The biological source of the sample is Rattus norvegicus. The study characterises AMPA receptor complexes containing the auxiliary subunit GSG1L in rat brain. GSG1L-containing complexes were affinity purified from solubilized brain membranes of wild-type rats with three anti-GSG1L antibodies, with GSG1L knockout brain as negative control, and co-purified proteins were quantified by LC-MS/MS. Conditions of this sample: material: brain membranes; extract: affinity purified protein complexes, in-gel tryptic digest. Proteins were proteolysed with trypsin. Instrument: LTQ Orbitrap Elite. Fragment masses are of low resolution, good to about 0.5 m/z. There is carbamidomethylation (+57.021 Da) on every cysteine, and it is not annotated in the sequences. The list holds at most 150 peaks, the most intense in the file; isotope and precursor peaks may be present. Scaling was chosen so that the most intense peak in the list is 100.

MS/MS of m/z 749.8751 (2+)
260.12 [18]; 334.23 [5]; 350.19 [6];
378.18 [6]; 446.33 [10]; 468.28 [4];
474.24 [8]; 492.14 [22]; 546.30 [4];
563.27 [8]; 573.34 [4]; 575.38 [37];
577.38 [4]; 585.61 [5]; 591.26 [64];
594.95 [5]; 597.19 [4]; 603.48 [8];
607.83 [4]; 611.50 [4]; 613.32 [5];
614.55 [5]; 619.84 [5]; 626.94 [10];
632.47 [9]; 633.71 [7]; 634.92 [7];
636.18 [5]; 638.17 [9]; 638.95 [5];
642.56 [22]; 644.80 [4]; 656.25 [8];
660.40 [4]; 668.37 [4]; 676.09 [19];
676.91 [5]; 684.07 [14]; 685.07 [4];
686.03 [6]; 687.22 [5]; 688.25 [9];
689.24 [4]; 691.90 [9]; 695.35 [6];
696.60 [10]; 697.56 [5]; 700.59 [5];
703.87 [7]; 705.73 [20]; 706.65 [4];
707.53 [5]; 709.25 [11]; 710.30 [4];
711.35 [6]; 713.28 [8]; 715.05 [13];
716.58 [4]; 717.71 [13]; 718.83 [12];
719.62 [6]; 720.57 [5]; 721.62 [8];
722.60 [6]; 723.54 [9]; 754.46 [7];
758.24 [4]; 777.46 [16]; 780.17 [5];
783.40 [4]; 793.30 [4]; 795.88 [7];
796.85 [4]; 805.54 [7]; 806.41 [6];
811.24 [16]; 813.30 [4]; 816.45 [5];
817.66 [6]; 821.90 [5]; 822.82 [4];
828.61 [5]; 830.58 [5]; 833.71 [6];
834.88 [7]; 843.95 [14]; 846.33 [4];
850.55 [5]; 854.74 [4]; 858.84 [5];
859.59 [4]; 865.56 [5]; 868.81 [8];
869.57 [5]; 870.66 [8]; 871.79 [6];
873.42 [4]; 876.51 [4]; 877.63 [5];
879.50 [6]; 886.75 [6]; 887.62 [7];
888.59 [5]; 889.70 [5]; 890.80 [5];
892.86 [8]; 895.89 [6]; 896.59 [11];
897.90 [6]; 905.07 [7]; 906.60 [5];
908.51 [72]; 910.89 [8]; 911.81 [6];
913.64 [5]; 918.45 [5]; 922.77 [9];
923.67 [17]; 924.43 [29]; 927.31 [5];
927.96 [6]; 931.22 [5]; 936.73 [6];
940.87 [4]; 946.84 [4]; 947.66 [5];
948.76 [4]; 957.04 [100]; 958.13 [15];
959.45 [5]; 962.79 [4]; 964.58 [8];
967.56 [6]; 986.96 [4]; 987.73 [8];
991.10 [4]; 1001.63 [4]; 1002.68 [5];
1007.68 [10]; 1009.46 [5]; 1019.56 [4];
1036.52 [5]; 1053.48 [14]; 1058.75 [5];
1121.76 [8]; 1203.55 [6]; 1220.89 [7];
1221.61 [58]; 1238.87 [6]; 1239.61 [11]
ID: [Formyl]-EGYNVYGIESVKI
Confidence: fairly confident, 90%
Competing matches: none
PTMs: formylation on the N-terminus; Calculated mass: 1497.7351 Da; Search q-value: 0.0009; Organism: Rattus norvegicus; Precursor neutral mass: 1497.736 Da; Order not fixed by the main ion series: E1-Y3, Y6-G7, S10-V11, K12-I13
Explained peaks: 260.12 is y2; 350.19 is a3; 378.18 is b3; 446.33 is y4; 474.24 is b4-18; 492.14 is b4; 563.27 is a5; 573.34 is b5-18; 575.38 is y5; 591.26 is b5; 793.30 is b7-18; 811.24 is b7; 908.51 is y8; 924.43 is b8; 1007.68 is y9; 1053.48 is b9; 1221.61 is b11-18; 1239.61 is b11